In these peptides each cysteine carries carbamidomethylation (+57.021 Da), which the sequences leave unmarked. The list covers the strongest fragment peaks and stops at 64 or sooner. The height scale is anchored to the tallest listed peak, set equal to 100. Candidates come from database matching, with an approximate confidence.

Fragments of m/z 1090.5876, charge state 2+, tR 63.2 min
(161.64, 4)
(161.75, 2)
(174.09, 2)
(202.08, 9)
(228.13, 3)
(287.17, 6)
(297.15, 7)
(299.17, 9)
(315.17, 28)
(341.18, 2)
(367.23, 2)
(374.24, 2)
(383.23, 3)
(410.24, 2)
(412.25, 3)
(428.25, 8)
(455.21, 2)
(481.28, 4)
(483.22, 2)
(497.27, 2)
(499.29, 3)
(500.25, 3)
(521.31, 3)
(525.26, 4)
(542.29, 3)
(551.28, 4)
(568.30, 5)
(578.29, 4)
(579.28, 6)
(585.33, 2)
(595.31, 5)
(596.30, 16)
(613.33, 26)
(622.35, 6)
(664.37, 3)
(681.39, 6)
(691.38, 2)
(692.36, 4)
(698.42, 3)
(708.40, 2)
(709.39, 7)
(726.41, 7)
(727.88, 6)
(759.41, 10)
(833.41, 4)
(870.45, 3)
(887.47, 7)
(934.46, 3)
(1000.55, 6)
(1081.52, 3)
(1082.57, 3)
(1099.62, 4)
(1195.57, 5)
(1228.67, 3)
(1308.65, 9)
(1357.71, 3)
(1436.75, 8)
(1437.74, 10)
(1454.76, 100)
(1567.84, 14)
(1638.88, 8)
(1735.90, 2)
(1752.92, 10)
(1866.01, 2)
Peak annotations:
y3 +NLK	374.24
y4 +F	521.31
y5 +T	622.35
y6 +H	759.41
y7 +Q	887.47
y8 +I	1000.55
y9 +V	1099.62
y10 +E	1228.67
y11 +E	1357.71
y12 +P	1454.76
y12(2+)	727.88
y13 +L	1567.84
y14 +A	1638.88
y15 +N	1752.92
y16 +L	1866.01
b2 +NS	202.08
b3 +L	315.17
b4 +L	428.25
b5 +N	542.29
b6 +A	613.33
b7 +L	726.41
y7-NH3	870.45
y12-H2O	1436.75
y12-NH3	1437.74
y15-NH3	1735.90
b3-H2O	297.15
b4-H2O	410.24
b5-NH3	525.26
b6-H2O	595.31
b6-NH3	596.30
b7-H2O	708.40
b7-NH3	709.39
a2	174.09
a3	287.17
a6	585.33
a7	698.42
int. LN	228.13
int. LNA	299.17
int. LLNA	412.25
int. PEEV	455.21
Likeliest peptide: NSLLNALPEEVIQHTFNLK
Confidence: 99%
Mods: none | Mass error: -1.4 ppm | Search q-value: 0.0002

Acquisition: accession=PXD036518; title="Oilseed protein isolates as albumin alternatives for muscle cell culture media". Experimental condition: organism: Glycine max; material: soybean protein isolate; extract: alkaline extraction, acid precipitation, soluble at pH 7.2, ultrafiltration 3 kDa. Protease used: trypsin. Measured on Orbitrap Exploris 480 (HCD).